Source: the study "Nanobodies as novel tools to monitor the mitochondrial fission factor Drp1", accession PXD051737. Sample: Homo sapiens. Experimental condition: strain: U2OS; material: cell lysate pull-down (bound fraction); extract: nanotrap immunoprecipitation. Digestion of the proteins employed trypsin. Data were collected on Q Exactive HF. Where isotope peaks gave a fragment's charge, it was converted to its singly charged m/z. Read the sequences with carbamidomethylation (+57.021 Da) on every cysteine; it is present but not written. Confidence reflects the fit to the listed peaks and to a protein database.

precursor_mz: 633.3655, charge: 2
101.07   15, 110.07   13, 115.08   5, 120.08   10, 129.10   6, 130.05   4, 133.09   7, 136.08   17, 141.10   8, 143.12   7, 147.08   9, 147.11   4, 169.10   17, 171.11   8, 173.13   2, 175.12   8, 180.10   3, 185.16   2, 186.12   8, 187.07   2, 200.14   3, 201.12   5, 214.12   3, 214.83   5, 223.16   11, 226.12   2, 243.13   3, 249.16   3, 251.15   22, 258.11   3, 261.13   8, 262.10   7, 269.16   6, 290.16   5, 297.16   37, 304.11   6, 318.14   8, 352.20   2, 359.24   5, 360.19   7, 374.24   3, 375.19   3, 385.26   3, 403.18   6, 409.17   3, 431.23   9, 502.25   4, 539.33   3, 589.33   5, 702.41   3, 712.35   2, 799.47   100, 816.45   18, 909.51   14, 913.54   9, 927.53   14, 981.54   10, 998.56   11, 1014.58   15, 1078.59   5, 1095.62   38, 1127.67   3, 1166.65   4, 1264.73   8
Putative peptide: VAPAQPLTEALR - 0.99
Precursor mass error: +2.0 ppm
Share of listed intensity explained: 48%
Bond coverage: 9 of 11
Neutral mass: 1264.716 Da
Peptide ends: one end was not made by the enzyme
Identified fragments: {"175.12": "y1 +R", "359.24": "y3 +AL", "589.33": "y5 +TE", "702.41": "y6 +L", "799.47": "y7 +P", "927.53": "y8 +Q", "998.56": "y9 +A", "1095.62": "y10 +P", "1166.65": "y11 +A", "171.11": "b2 +VA", "909.51": "y8-H2O", "981.54": "y9-NH3", "1078.59": "y10-NH3", "143.12": "a2", "297.16": "internal PAQ", "101.07": "imm(Q)"}